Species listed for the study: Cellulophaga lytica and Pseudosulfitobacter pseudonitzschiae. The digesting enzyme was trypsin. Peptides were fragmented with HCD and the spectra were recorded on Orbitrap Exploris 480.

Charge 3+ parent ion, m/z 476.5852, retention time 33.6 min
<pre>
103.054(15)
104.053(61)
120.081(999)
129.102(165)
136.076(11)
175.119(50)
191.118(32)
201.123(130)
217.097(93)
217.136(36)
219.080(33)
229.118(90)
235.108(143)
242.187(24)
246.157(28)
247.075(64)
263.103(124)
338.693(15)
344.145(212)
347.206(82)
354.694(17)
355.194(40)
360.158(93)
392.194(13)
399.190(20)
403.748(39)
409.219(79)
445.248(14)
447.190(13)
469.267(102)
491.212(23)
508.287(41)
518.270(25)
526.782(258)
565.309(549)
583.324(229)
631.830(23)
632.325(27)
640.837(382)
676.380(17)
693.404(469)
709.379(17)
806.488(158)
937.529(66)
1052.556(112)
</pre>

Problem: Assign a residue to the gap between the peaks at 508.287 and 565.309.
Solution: The match is glycine (G): gap 57.022, residue mass 57.021.

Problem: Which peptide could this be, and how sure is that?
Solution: FDIDMIKGVYAR
Probability correct: 99%

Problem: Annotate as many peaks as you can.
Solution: 120.081: imm(F), 565.309: y5, 693.404: y6, 640.837: y11++, 526.782: y9++, 583.324: y10++, 344.145: int. DID, 806.488: y7, 235.108: a2, 201.123: int. DI-CO, 263.103: b2, 1052.556: y9, 469.267: y8++, 360.158: int. IDM, 229.118: int. DI, 347.206: y6++, 409.219: y3, 937.529: y8, 247.075: int. DM, 104.053: imm(M), 175.119: y1, 508.287: y4, 403.748: y7++, 219.080: int. DM-CO, 246.157: y2, 632.325: y11-NH3++, 518.270: y9-NH3++, 242.187: int. IK, 491.212: b4, 631.830: y11-H2O++, 676.380: y6-NH3, 338.693: y6-NH3++, 392.194: y3-NH3, 136.076: imm(Y)